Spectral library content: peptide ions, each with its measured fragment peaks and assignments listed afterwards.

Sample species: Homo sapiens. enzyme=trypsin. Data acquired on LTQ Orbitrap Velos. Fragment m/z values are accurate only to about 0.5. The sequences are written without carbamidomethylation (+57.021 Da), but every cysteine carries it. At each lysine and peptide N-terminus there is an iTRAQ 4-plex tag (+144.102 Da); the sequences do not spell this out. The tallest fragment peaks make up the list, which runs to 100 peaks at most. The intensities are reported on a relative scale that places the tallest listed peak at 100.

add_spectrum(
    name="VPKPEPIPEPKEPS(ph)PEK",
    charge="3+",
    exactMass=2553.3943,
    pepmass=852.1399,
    mass=[244.26, 291.26, 292.33, 301.22, 302.39, 324.24, 370.39, 430.26, 437.47, 469.28, 499.27, 500.30, 515.39, 516.30, 517.26, 518.25, 519.23, 525.31, 591.33, 592.20, 596.41, 597.45, 613.42, 614.45, 615.38, 640.55, 663.46, 665.42, 666.41, 668.21, 681.42, 683.39, 684.42, 692.28, 704.66, 725.44, 753.92, 766.22, 767.42, 779.47, 781.40, 782.48, 794.15, 806.02, 806.69, 807.49, 809.61, 812.57, 816.23, 819.46, 820.32, 822.65, 824.95, 833.46, 834.38, 835.20, 837.67, 839.65, 840.62, 887.75, 892.47, 970.31, 971.57, 972.33, 1021.80, 1030.65, 1031.89, 1032.72, 1033.77, 1034.64, 1047.68, 1048.70, 1049.65, 1050.65, 1051.72, 1052.77, 1083.72, 1084.74, 1107.28, 1132.82, 1133.76, 1161.63, 1170.86, 1181.73, 1182.79, 1273.81, 1275.71, 1276.71, 1277.75, 1278.77, 1279.65, 1280.93, 1327.74, 1407.70, 1408.89, 1409.69, 1505.77, 1506.86, 1530.92, 1531.97],
    int=[3, 26, 3, 28, 4, 3, 6, 4, 3, 3, 13, 5, 3, 4, 100, 31, 5, 4, 6, 5, 9, 5, 45, 25, 4, 8, 5, 12, 6, 4, 3, 74, 23, 4, 15, 8, 13, 6, 3, 5, 61, 29, 3, 3, 17, 7, 6, 3, 5, 21, 12, 6, 3, 5, 11, 4, 3, 21, 12, 9, 6, 9, 5, 4, 4, 3, 3, 12, 9, 4, 6, 8, 82, 25, 14, 3, 4, 4, 16, 3, 5, 4, 5, 8, 4, 3, 53, 40, 7, 4, 14, 5, 6, 3, 4, 3, 11, 6, 3, 3],
    ion=["b1", "y1", "", "", "", "", "", "", "", "", "y3-H2O", "", "", "", "y3", "y3 iso1", "", "b7++", "y8-H3PO4++", "", "b3-NH3", "", "b3", "", "", "y8++", "", "", "", "", "", "y5-H3PO4", "", "", "y10-H3PO4++ or y9++", "", "", "", "", "", "y5", "y5 iso1", "", "", "", "", "y12-H3PO4++", "y6-H3PO4", "", "prec-H3PO4+++", "", "", "", "", "", "", "", "b5", "b5 iso1", "b12++", "y6-H2O", "", "y14++", "", "", "", "", "b7-NH3", "b7-NH3 iso1", "", "", "", "b7", "b7 iso1", "", "", "b16-H3PO4++", "", "y16-H3PO4++", "", "", "", "", "y8-H3PO4", "y8-H3PO4 iso1", "", "b9", "b9 iso1", "", "", "y8", "", "", "y10-H3PO4", "", "", "y10", "y10 iso1", "", ""]
)
Conf.: secure